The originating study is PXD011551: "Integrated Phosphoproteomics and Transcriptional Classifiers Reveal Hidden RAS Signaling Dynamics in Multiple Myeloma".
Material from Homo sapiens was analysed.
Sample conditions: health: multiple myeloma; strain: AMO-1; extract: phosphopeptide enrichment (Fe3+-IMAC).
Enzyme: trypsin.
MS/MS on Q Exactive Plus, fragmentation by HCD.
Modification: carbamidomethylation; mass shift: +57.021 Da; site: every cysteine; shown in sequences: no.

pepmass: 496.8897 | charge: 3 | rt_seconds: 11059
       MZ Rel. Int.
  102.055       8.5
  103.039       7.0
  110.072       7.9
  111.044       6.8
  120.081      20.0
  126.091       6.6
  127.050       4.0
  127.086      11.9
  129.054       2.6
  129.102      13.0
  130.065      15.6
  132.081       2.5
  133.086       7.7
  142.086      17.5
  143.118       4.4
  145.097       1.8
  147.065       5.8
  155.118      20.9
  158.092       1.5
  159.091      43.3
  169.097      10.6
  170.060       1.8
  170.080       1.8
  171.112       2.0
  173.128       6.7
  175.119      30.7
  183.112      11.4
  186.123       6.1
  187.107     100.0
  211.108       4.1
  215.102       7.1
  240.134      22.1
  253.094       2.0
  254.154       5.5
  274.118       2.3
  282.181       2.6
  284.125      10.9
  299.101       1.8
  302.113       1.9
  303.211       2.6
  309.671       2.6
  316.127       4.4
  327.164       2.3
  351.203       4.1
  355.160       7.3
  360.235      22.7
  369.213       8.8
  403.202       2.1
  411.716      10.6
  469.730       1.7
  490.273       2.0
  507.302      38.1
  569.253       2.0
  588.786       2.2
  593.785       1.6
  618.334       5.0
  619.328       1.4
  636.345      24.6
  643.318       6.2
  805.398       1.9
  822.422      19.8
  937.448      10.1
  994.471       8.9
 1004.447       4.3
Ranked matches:
  DVS(+79.97)LGDWEFGKR, probability 0.99
Elemental formula: C63H94N17O23P
Monoisotopic mass: 1487.6446 Da
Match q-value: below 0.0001
Protein: 182 kDa tankyrase-1-binding protein (TNKS1BP1, Q9C0C2)
Residues: 880-891
Observed mass: 1487.647 Da
Order taken from the database: D1-V2, S3-L4
Peak assignments:
102.055  immonium E
120.081  immonium F
143.118  internal-LG-CO
158.092  y1-NH3
159.091  immonium W
171.112  internal-LG
175.119  y1
186.123  internal-GK
187.107  a2
215.102  b2
254.154  y4++
274.118  internal-DW-CO
284.125  b3-H3PO4
302.113  internal-DW
303.211  y2
309.671  y5-H2O++
316.127  internal-WE
360.235  y3
403.202  y6-NH3++
411.716  y6++
490.273  y4-NH3
507.302  y4
569.253  b6-H3PO4
588.786  y10-H3PO4++
618.334  y5-H2O
636.345  y5
805.398  y6-NH3
822.422  y6
937.448  y7
994.471  y8